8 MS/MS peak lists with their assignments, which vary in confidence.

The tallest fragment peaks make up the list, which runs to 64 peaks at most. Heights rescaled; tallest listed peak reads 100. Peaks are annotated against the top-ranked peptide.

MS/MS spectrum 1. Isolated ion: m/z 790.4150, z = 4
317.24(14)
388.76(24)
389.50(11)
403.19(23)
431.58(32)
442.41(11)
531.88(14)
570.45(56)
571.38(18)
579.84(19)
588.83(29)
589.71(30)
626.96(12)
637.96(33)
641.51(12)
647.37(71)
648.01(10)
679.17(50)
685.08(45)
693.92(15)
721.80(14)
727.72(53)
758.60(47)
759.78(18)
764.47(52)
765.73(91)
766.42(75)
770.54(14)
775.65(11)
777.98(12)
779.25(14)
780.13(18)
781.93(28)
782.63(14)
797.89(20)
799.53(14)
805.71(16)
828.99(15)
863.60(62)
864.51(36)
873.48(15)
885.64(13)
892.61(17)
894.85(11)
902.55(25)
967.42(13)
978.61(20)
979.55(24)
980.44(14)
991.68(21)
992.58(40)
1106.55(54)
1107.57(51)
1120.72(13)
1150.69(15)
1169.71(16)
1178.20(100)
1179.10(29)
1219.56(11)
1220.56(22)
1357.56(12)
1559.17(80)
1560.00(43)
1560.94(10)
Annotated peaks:
| m/z | ion |
|---|---|
| 764.47 | y6 |
| 863.60 | y7 |
| 978.61 | y8 |
| 1106.55 | y9 |
| 1219.56 | y10 |
| 991.68 | y17²⁺ |
| 1120.72 | y20²⁺ |
| 442.41 | b2 |
| 570.45 | b3 |
| 403.19 | b5²⁺ |
| 431.58 | b6²⁺ |
| 531.88 | b9²⁺ |
| 588.83 | b10²⁺ |
| 758.60 | b13²⁺ |
| 647.37 | b17³⁺ |
| 685.08 | b18³⁺ |
| 727.72 | b19³⁺ |
| 765.73 | b20³⁺ |
| 885.64 | b23³⁺ |
| 777.98 | b14-H2O²⁺ |
| 892.61 | b16-H2O²⁺ |
| 571.38 | b3 M+1 |
| 864.51 | y7 M+1 |
Suggested sequence: (+229.16)-VIQPHGGGSNPLEGTQHLQDVPYVMVR selected as M+1
ID confidence: likely, 75%
Other contenders: (+229.16)-VIQPHGGGSNPLEGTQHLQ(+0.98)DVPYVMVR [long shot, 10%]

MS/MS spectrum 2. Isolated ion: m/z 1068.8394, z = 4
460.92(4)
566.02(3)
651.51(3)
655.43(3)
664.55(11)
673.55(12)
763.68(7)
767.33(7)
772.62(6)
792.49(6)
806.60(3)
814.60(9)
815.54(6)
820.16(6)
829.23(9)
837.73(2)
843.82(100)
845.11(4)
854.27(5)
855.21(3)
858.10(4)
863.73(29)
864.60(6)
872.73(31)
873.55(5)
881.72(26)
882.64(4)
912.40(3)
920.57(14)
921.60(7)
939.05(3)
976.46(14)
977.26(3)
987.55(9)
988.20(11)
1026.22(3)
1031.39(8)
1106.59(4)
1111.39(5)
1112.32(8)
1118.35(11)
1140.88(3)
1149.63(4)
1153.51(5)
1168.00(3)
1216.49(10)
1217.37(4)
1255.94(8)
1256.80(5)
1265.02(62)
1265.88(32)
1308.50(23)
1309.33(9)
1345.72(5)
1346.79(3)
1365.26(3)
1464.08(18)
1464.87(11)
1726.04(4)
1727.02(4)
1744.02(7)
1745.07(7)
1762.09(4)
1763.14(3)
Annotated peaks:
| m/z | ion |
|---|---|
| 814.60 | y6 |
| 1762.09 | y13 |
| 881.72 | y13²⁺ |
| 939.05 | y14²⁺ |
| 987.55 | y15²⁺ |
| 1031.39 | y16²⁺ |
| 1111.39 | y17²⁺ |
| 1168.00 | y18²⁺ |
| 1216.49 | y19²⁺ |
| 1265.02 | y20²⁺ |
| 843.82 | y20³⁺ |
| 1308.50 | y21²⁺ |
| 1464.08 | y24²⁺ |
| 976.46 | y24³⁺ |
| 1118.35 | y29³⁺ |
| 655.43 | b4 |
| 792.49 | b5 |
| 920.57 | b7 |
| 460.92 | b7²⁺ |
| 566.02 | b9²⁺ |
| 1345.72 | b12 |
| 673.55 | b12²⁺ |
| 772.62 | b14²⁺ |
| 829.23 | b15²⁺ |
| 1744.02 | b16 |
| 1026.22 | b19²⁺ |
| 1149.63 | b21²⁺ |
| 664.55 | b12-H2O²⁺ |
| 1726.04 | b16-H2O |
| 1727.02 | b16-NH3 |
| 863.73 | b16-H2O²⁺ |
| 872.73 | b16²⁺ or y21³⁺ |
| 1112.32 | y29-H2O³⁺ or y29-NH3³⁺ |
| 1255.94 | b23²⁺ or y20-H2O²⁺ |
| 815.54 | y6 M+1 |
| 921.60 | b7 M+1 |
| 1346.79 | b12 M+1 |
| 1763.14 | y13 M+1 |
Suggested sequence: (+229.16)-SPQLHGAPLGGTPTLSPPLC(+57.02)SPN(+0.98)GYLGSLK(+229.16)PGVQGK(+229.16) selected as M+1
ID confidence: very likely, 90%

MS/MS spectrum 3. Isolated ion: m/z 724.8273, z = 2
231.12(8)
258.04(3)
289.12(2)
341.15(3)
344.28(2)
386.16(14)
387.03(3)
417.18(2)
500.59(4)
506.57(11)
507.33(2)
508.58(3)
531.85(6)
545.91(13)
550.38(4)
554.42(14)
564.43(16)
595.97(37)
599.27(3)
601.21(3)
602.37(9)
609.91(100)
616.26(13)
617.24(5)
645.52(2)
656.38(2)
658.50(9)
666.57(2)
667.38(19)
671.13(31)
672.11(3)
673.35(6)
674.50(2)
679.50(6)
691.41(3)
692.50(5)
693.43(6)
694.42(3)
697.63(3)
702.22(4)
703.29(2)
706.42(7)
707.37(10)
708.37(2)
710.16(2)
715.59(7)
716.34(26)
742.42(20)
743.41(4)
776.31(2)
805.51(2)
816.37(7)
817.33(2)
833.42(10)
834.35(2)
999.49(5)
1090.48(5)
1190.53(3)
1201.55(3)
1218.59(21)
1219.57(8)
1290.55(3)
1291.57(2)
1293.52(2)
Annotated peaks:
| m/z | ion |
|---|---|
| 231.12 | y2 |
| 616.26 | y5 |
| 776.31 | y6 |
| 386.16 | b1 |
| 602.37 | b3 |
| 673.35 | b4 |
| 833.42 | b5 |
| 1090.48 | b7 |
| 545.91 | b7²⁺ |
| 1218.59 | b8 |
| 609.91 | b8²⁺ |
| 658.50 | b9²⁺ |
| 341.15 | y3-H2O |
| 599.27 | y5-NH3 |
| 656.38 | b4-NH3 |
| 816.37 | b5-NH3 |
| 1201.55 | b8-NH3 |
| 805.51 | a5 |
| 1190.53 | a8 |
| 387.03 | b1 M+1 |
| 617.24 | y5 M+1 |
| 674.50 | b4 M+1 |
| 817.33 | b5-NH3 M+1 |
| 834.35 | b5 M+1 |
| 1219.57 | b8 M+1 |
Suggested sequence: (+229.16)-RSEAC(+57.02)PC(+57.02)QPD
ID confidence: near certain, 99%

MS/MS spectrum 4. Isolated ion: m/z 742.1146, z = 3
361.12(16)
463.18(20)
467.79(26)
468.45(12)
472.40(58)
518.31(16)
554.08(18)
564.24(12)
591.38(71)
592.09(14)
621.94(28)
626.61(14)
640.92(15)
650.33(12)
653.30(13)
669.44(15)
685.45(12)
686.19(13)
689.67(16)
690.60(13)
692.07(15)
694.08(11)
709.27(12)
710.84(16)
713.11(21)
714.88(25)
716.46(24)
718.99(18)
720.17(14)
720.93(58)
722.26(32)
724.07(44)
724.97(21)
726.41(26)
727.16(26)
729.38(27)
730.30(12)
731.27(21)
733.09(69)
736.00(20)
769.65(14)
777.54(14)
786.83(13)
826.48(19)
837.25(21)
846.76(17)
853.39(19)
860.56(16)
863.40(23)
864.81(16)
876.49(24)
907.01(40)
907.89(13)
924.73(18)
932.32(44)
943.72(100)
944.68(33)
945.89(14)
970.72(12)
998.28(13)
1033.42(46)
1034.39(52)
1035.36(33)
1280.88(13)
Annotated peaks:
| m/z | ion |
|---|---|
| 846.76 | y3 |
| 943.72 | y4 |
| 472.40 | y4²⁺ |
| 686.19 | y9²⁺ |
| 729.38 | y10²⁺ |
| 863.40 | y14²⁺ |
| 932.32 | y15²⁺ |
| 621.94 | y15³⁺ |
| 361.12 | b1 |
| 669.44 | b5 |
| 853.39 | b7 |
| 591.38 | b11²⁺ |
| 640.92 | b12²⁺ |
| 689.67 | b13²⁺ |
| 924.73 | b15²⁺ |
| 716.46 | y2-NH3 |
| 467.79 | b8-H2O²⁺ |
| 736.00 | p-H2O³⁺ |
| 944.68 | y4 M+1 |
Suggested sequence: (+229.16)-MHGGGPSVTAGVPLK(+229.16)K(+229.16) selected as M+1
ID confidence: near certain, 99%

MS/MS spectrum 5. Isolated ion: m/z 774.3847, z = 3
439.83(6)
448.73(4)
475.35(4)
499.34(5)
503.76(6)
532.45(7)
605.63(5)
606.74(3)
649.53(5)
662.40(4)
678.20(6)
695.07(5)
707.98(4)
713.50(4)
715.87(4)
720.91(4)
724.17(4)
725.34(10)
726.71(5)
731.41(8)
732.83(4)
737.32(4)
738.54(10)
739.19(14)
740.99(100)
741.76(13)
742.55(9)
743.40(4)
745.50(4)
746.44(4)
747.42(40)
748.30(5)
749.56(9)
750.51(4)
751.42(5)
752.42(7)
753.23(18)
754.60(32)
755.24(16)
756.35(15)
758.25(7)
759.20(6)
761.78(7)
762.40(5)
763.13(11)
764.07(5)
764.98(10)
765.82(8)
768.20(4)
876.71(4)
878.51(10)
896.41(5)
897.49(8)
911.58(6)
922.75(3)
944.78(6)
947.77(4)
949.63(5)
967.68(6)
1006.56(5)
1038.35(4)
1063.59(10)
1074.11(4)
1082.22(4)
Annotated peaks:
| m/z | ion |
|---|---|
| 499.34 | y5 |
| 878.51 | y9 |
| 1063.59 | y12 |
| 662.40 | b5 |
| 749.56 | b6 |
| 896.41 | b7 |
| 747.42 | y7-NH3 |
| 731.41 | b6-H2O |
| 748.30 | y7-NH3 M+1 |
| 750.51 | b6 M+1 |
Suggested sequence: (+229.16)-GNFGGSFAGSFGGAGGH(+57.02)APGVAR
ID confidence: likely, 70%

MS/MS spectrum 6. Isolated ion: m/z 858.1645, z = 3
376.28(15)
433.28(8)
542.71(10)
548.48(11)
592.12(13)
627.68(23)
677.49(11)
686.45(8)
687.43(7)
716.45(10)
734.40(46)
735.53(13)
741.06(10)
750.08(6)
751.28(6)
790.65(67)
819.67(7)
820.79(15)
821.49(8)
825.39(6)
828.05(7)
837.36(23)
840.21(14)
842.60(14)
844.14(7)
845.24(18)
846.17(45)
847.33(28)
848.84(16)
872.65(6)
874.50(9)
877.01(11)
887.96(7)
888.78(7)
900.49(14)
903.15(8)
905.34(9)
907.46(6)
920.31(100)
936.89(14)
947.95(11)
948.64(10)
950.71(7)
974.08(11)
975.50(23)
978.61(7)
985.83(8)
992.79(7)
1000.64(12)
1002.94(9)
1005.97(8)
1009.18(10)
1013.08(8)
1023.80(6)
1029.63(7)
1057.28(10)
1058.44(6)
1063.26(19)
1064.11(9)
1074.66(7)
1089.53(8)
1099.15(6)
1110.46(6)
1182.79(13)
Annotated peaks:
| m/z | ion |
|---|---|
| 376.28 | y1 |
| 433.28 | y2 |
| 548.48 | y3 |
| 677.49 | y4 |
| 734.40 | y5 |
| 975.50 | y7 |
| 1074.66 | y8 |
| 842.60 | b6 |
| 1182.79 | b9 |
| 627.68 | b10²⁺ |
| 750.08 | b13²⁺ |
| 920.31 | b16²⁺ |
| 948.64 | b17²⁺ |
| 1013.08 | b18²⁺ |
| 1099.15 | b20²⁺ |
| 716.45 | y5-H2O |
| 741.06 | b13-H2O²⁺ |
| 790.65 | b14-H2O²⁺ |
| 735.53 | y5 M+1 |
Suggested sequence: (+229.16)-IFPAALQLVASGTVQLGEN(+0.98)GK(+229.16)
ID confidence: near certain, 98%

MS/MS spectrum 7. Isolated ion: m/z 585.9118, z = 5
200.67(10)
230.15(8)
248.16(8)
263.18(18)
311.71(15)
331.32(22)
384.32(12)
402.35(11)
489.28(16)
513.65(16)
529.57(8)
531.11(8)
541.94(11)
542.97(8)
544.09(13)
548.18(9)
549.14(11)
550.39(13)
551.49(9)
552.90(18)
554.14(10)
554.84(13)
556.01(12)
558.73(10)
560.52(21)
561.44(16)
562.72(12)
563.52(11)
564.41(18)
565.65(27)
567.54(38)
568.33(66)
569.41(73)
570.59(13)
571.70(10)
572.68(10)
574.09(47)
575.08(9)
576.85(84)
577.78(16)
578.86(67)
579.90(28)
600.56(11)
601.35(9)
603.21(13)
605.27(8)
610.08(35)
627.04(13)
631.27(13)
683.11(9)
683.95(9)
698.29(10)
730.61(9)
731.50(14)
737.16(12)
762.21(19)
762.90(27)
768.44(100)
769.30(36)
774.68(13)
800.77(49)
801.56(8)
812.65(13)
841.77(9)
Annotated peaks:
| m/z | ion |
|---|---|
| 489.28 | y4 |
| 603.21 | y5 |
| 731.50 | y13²⁺ |
| 768.44 | y21³⁺ |
| 800.77 | y22³⁺ |
| 331.32 | b1 |
| 564.41 | b9²⁺ |
| 569.41 | b14³⁺ |
| 402.35 | y3 or y7²⁺ |
Suggested sequence: (+229.16)-TPPPPLSHAHTPNQHHAASINSLNR selected as M+2
ID confidence: near certain, 99%

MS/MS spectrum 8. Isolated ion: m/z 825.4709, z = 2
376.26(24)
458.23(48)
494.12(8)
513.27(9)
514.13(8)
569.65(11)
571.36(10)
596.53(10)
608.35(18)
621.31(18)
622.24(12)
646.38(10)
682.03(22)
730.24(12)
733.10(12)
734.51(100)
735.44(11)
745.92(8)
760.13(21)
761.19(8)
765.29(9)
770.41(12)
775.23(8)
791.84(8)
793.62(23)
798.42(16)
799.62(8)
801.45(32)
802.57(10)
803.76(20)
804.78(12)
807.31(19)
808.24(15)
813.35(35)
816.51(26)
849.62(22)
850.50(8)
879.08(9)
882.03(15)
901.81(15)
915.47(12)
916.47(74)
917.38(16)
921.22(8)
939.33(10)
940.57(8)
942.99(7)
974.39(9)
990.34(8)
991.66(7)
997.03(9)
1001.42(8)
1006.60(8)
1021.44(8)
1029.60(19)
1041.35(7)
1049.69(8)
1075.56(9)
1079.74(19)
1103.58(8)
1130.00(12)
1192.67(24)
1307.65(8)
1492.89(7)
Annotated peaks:
| m/z | ion |
|---|---|
| 376.26 | y1 |
| 621.31 | y4 |
| 734.51 | y5 |
| 849.62 | y6 |
| 1192.67 | y9 |
| 1307.65 | y10 |
| 458.23 | b2 |
| 571.36 | b3 |
| 801.45 | b5 |
| 916.47 | b6 |
| 1029.60 | b7 |
| 816.51 | p-H2O²⁺ |
| 735.44 | y5 M+1 |
| 802.57 | b5 M+1 |
| 850.50 | y6 M+1 |
| 917.38 | b6 M+1 |
Suggested sequence: (+229.16)-LDLTEN(+0.98)LTGSK(+229.16)
ID confidence: near certain, 98%

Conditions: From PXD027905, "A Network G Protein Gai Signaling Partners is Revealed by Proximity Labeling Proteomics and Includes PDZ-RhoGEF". The analysed material came from Homo sapiens. The proteins underwent trypsin digestion. Spectra from Orbitrap Fusion, fragmentation method CID. Fragment m/z values are accurate only to about 0.5.